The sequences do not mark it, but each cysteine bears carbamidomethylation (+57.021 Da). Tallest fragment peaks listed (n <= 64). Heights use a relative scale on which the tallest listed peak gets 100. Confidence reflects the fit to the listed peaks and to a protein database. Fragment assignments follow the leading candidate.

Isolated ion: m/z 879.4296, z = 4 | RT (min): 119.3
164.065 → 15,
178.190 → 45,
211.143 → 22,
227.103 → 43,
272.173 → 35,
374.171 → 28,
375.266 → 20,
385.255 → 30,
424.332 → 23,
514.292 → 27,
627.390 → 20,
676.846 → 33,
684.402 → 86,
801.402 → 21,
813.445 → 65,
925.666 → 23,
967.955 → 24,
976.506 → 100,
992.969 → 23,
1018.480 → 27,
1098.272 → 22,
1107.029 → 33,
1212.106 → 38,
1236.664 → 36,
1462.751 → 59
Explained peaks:
ion	m/z
y2	272.173
y3	385.255
y4	514.292
y5	627.390
y6	684.402
y7	813.445
y8	976.506
y10	1236.664
y12	1462.751
b16++	801.402
b19-NH3++	1018.480
internal LP	211.143
internal PE	227.103
internal PEF	374.171
First choice: VASTTATALKEEDGQVYCQPEFLYEGLELPR (good)
Formula: C155H240N38O53S | Calculated monoisotopic mass: 3513.6974 Da | Precursor error: -2.3 ppm | Explained intensity: 67% | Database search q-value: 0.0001 | Source protein: Beta,beta-carotene 15,15'-dioxygenase (BCO1, Q9HAY6) | Organism: Homo sapiens | Observed mass: 3513.689 Da

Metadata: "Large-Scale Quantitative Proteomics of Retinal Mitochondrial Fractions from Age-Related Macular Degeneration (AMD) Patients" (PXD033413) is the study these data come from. The sample is from Homo sapiens. Sample conditions: material: retinal pigment epithelium, organelle-enriched fraction; clinical group: no AMD (Minnesota Grading System stage 1). Digestion protease: trypsin. The mass spectrometer was Orbitrap Fusion Lumos.